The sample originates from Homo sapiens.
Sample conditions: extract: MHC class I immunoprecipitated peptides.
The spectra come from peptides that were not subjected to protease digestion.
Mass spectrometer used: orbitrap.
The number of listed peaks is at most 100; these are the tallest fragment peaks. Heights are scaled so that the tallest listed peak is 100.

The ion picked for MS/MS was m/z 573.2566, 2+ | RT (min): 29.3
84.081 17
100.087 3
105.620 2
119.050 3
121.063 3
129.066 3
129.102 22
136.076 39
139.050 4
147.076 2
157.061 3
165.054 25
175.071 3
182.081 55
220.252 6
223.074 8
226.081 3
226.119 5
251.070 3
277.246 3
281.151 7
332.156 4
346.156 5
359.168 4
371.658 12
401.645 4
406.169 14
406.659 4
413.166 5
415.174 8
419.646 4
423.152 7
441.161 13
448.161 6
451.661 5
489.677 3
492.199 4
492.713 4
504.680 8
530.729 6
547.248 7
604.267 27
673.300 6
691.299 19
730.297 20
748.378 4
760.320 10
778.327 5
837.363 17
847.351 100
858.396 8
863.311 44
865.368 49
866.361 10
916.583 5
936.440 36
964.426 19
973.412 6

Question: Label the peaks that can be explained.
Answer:
182.081 y1
281.151 y2
359.168 b3
547.248 b5
604.267 b6
691.299 b7
346.156 b7++
778.327 b8
865.368 b9
964.426 b10
673.300 b7-H2O
760.320 b8-H2O
847.351 b9-H2O
936.440 a10
147.076 int(SS-CO)
157.061 int(SS-H2O)
175.071 int(SS)
136.076 imm(Y)

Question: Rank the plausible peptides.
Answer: RSDSTGSSSVY
Confidence: 99%

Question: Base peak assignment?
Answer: m/z 847.351 corresponds to b9-H2O, i.e. the first 9 residues (RSDSTGSSS), charge 1+ after loss of water.

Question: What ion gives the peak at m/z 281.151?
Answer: m/z 281.151 is labelled y2, which refers to the last 2 residues (VY), charge 1+.

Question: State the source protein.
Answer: Regulator of microtubule dynamics protein 3 (RMDN3, Q96TC7), residues 148 to 158.